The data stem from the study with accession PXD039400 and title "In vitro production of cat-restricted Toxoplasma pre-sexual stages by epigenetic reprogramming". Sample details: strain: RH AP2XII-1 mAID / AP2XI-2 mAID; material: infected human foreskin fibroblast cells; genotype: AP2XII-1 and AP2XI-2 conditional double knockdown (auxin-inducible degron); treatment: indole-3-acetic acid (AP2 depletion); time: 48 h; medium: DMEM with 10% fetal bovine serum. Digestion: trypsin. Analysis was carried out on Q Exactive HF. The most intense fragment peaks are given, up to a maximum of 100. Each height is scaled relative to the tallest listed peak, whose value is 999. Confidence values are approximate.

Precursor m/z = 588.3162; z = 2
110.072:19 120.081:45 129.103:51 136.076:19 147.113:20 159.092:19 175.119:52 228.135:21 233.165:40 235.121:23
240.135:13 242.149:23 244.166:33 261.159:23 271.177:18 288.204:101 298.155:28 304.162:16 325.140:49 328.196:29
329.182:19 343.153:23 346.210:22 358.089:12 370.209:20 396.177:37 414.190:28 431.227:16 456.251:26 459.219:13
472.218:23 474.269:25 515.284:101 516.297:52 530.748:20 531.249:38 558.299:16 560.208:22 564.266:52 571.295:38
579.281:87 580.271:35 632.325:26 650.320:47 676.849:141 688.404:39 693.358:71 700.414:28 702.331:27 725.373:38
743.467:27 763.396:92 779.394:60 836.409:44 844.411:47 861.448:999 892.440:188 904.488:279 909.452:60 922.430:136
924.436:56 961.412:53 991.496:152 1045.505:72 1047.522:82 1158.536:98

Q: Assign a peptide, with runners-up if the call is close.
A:
1) KWPAIFEER (confidence 99%)

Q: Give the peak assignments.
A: {"175.119": "y1", "304.162": "y2", "580.271": "y4", "693.358": "y5", "861.448": "y7", "431.227": "y7 2+", "1047.522": "y8", "844.411": "y7-NH3", "298.155": "b2-NH3", "120.081": "immonium F", "159.092": "immonium W"}

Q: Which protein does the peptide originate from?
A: PWI domain-containing protein (BN1205_095260, A0A125YVB5, Toxoplasma gondii), residues 31 to 39.